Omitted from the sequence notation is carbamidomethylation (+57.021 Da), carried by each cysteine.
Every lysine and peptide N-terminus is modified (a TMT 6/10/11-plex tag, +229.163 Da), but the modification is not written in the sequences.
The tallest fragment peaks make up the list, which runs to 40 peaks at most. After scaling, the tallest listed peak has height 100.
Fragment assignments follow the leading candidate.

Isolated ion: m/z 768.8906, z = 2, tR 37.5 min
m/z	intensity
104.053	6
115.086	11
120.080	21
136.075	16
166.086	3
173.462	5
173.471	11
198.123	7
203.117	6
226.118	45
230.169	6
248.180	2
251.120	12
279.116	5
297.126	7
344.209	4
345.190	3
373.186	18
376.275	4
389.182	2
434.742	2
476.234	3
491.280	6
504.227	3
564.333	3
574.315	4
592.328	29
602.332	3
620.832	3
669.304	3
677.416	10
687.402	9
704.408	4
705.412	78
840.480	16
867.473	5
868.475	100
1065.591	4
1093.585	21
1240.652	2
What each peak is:
b5: 868.48
b4: 705.41
int(PQ): 226.12
b3: 592.33
b7: 1093.59
F immonium: 120.08
int(PQF): 373.19
a5: 840.48
Y immonium: 136.08
a4: 677.42
b4-H2O: 687.40
y2: 297.13
int(PQ-CO): 198.12
M immonium: 104.05
intact tag: 230.17
b2: 491.28
y2-H2O: 279.12
a7: 1065.59
b1: 344.21
b3-H2O: 574.32
y1: 166.09
y5: 669.30
int(PQFM): 504.23
a3: 564.33
int(YPQ): 389.18
b8: 1240.65
Best candidate: NFTLYPQFMF (very strong)
Chemical formula: C73[13C]4H106N13[15N]O17S | Precursor mass error: -1.2 ppm | Explained intensity: 85% | Cleavages seen: 8 of 9 | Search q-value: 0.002 | Source protein: Protein transport protein SEC23 (CTHT_0066370, G0SGH7) | Organism: Chaetomium thermophilum | Observed mass: 1535.767 Da | Specificity: one end was not made by the enzyme | Order not shown by the fragments: P6-Q7

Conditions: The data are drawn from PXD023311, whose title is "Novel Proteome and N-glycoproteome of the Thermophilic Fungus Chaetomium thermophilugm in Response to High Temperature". Sample species: Thermochaetoides thermophila. Protein cleavage by trypsin. Instrument = Q Exactive Plus; fragmentation = HCD.